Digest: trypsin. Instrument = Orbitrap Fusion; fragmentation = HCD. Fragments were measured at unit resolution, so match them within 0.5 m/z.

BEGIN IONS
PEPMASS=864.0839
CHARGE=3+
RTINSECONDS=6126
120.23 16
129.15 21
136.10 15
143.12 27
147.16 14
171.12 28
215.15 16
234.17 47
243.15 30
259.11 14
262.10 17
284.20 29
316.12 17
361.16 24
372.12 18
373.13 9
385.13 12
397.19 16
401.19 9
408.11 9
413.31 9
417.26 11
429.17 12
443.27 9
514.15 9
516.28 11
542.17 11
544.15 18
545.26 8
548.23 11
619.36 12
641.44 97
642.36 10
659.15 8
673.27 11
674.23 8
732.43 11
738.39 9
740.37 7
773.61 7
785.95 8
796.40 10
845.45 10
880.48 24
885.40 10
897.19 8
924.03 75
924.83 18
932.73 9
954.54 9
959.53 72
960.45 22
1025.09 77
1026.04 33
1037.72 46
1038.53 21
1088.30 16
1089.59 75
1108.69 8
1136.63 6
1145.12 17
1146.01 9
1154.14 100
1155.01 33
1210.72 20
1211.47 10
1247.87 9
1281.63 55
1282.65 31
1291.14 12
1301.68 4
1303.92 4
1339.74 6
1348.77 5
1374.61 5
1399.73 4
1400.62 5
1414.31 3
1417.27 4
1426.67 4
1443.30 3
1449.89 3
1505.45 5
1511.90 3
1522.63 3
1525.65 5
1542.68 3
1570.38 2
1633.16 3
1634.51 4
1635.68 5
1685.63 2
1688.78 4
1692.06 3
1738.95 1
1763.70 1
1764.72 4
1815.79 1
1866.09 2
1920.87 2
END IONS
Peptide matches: no peptide assigned
Observed mass: 2589.230 Da